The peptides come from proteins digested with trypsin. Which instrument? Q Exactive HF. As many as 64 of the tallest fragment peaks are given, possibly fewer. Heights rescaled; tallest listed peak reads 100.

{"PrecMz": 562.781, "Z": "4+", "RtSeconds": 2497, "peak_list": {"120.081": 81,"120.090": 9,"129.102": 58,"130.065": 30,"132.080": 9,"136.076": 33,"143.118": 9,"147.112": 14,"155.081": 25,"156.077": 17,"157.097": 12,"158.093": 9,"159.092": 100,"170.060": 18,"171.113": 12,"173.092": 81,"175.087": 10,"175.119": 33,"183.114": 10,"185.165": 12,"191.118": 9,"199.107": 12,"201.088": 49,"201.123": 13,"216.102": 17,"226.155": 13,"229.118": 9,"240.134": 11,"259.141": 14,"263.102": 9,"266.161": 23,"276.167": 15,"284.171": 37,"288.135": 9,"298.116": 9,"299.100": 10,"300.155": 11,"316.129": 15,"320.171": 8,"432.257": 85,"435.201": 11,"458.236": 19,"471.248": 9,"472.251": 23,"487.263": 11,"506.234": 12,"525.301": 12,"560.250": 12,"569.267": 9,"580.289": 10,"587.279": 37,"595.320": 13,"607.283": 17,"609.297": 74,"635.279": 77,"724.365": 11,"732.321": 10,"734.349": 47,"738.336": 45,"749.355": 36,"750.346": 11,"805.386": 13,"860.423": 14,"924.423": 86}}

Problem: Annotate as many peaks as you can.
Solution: 120.08 imm F; 635.28 b5; 129.10 y1-H2O; 734.35 y6; 587.28 y5; 284.17 y2; 136.08 imm Y; 266.16 y2-H2O; 472.25 y4; 458.24 b12+++; 607.28 a5; 860.42 b7; 147.11 y1; 805.39 y7; 525.30 internal-PKVAE; 506.23 b4; 300.16 internal-VAE; 435.20 b3; 732.32 b6; 580.29 b10++; 569.27 y5-H2O; 471.25 b8-H2O++; 320.17 b2

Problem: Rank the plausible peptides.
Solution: YRDAEPKVAEVNAAFDSTHK
Reliability: 0.99

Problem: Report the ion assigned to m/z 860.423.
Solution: The ion observed at m/z 860.423 is b7. It represents the first 7 residues (YRDAEPK), charge 1+.

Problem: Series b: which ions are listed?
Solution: b2, b3, b4, b5, b6, b7, b10 and b12.